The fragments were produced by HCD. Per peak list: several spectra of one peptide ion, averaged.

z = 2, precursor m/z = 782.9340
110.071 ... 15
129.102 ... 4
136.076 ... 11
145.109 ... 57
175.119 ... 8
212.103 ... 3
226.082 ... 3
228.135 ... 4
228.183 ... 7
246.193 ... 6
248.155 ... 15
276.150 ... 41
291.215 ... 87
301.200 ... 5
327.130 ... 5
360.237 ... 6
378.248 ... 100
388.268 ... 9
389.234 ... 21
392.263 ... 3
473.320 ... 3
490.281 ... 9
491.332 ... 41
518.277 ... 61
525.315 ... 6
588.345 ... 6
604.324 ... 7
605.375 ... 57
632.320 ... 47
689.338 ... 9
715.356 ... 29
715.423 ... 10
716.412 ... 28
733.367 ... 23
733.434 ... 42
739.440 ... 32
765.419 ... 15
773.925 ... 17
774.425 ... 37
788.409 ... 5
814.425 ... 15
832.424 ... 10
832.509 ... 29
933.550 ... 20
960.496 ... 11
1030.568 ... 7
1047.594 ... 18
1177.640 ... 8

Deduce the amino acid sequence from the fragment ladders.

The neutral mass is 1563.853 Da for the 2+ precursor at m/z 782.9340.

Reading the y ions from the C-terminus, with water plus a proton (19.018) as the start:
y1 291.215: +272.197 = K(+144.10)
y2 378.248: +87.033 = S
y3 491.332: +113.084 = L/I
y4 605.375: +114.043 = N
y5 733.434: +128.059 = Q
y6 832.509: +99.075 = V
y7 933.550: +101.041 = T
y8 1047.594: +114.044 = N
Whole peptide (MH+) minus the last y ion: 517.27 = a gap (residues unknown)

b series | from N-terminus | start H+ (1.007):
b1 276.150: +275.143 = M with the terminal +144.10
b2 389.234: +113.084 = L/I
b3 518.277: +129.043 = E
b4 632.320: +114.043 = N
b5 733.367: +101.047 = T
b7 960.496: +227.129 = possibly A + R, or L/I + N, or Q + V

The peptide assignment is [iTRAQ4plex]-MIENTVQNLSK[iTRAQ4plex], for which the calculated mass is 1563.853 Da. Note that the steps do not separate L from I.

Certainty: 0.99
Identified fragments:
- 145.109: intact tag
- 228.135: internal-VQ
- 248.155: a1+
- 276.150: b1+
- 291.215: y1+
- 360.237: y2-H2O+
- 378.248: y2+
- 389.234: b2+
- 473.320: y3-H2O+
- 490.281: a3+
- 491.332: y3+
- 518.277: b3+
- 588.345: y4-NH3+
- 604.324: a4+
- 605.375: y4+
- 632.320: b4+
- 715.356: b5-H2O+
- 715.423: y5-H2O+
- 716.412: y5-NH3+
- 733.367: b5+
- 733.434: y5+
- 773.925: prec-H2O++
- 774.425: prec-NH3++
- 814.425: b6-H2O+
- 832.509: y6+
- 933.550: y7+
- 960.496: b7+
- 1030.568: y8-NH3+
- 1047.594: y8+